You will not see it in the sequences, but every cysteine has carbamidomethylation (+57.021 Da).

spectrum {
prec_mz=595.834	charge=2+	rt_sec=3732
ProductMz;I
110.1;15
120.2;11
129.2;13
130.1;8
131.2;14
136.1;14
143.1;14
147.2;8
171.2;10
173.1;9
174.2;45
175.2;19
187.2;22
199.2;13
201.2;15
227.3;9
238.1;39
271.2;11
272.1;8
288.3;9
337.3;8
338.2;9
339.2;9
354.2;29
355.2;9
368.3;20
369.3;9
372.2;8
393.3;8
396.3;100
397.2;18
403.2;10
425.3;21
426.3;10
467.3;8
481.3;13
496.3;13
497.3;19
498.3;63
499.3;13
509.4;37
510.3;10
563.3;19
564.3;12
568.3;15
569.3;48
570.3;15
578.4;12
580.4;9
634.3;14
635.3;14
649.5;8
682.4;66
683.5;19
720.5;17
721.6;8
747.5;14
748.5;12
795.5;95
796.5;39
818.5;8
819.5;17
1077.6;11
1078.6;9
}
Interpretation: M(ox)FTLLLPSPR, probability 95%
Formula: C55H91N13O14S
Theoretical neutral mass: 1189.6529 Da
Explained intensity: 41%
From protein: Nuclear pore-associated protein 1 (NPAP1, Q9NZP6)
Position in protein: 122-131
Neutral mass: 1189.653 Da
Order taken from the database: M1-T3, L6-P9
Ion assignments: 175.2 y1 | 569.3 y5 | 682.4 y6 | 795.5 y7 | 396.3 b3 | 509.4 b4 | 368.3 a3 | 481.3 a4 | 397.2 b3 M+1 | 510.3 b4 M+1 | 570.3 y5 M+1 | 683.5 y6 M+1 | 796.5 y7 M+1

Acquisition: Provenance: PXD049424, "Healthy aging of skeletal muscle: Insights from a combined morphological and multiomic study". The sample material stems from Homo sapiens. The digesting enzyme was trypsin. Setup: Orbitrap Fusion Lumos, HCD. Fragments were measured at unit resolution, so match them within 0.5 m/z.